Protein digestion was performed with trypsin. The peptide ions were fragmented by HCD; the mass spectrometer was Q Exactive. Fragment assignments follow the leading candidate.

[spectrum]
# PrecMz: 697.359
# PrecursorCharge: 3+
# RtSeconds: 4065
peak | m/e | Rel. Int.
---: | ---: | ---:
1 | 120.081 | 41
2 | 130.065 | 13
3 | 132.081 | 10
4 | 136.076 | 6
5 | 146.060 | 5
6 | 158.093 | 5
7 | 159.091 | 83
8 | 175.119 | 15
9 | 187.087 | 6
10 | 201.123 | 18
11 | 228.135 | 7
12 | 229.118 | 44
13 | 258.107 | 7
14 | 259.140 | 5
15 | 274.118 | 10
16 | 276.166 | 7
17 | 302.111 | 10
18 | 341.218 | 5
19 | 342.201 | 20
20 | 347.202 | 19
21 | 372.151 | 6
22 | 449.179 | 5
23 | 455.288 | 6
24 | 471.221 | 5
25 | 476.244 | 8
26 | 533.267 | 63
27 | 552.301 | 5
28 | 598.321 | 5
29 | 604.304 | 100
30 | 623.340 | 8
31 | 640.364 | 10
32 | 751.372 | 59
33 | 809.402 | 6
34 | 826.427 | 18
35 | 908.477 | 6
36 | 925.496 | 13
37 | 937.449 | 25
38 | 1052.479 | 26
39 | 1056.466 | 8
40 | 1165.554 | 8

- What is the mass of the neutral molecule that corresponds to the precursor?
  2089.055 Da, where the mass equals 3 times (m/z − 1.00728).

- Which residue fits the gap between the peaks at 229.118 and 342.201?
  Between the peaks lies a gap of 113.083, matching leucine or isoleucine (L/I), for which the residue mass is 113.084.

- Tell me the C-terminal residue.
  Arginine, written R.

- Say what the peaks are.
  175.119 [y1 +R]; 276.166 [y2 +T]; 347.202 [y3 +A]; 476.244 [y4 +E]; 533.267 [y5 +G]; 604.304 [y6 +A]; 751.372 [y7 +F]; 937.449 [y8 +W]; 1052.479 [y9 +D]; 1165.554 [y10 +I]; 229.118 [b2 +VE]; 342.201 [b3 +I]; 455.288 [b4 +L]; 640.364 [b6 +NA]; 826.427 [b8 +AD]; 925.496 [b9 +V]; 158.093 [y1-NH3]; 259.140 [y2-NH3]; 552.301 [b5-NH3]; 623.340 [b6-NH3]; 809.402 [b8-NH3]; 908.477 [b9-NH3]; 201.123 [a2]; 228.135 [int(LN)]; 258.107 [int(AAD)]; 274.118 [int(DW-CO)]; 302.111 [int(DW)]; 341.218 [int(ILN)]; 372.151 [int(NAAD)]; 449.179 [int(DWF)]; 120.081 [immonium F]; 159.091 [immonium W]

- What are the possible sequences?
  {"VEILNAADVIDWFAGEATR": "99%"}

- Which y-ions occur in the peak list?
  y1, y2, y3, y4, y5, y6, y7, y8, y9 and y10.

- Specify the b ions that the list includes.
  b2, b3, b4, b6, b8 and b9.

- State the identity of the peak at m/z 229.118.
  Ion: b2. m/z: 229.118. Corresponds to the first 2 residues (VE), charge 1+.

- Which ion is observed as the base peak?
  The ion y6 accounts for m/z 604.304: the last 6 residues (AGEATR), charge 1+.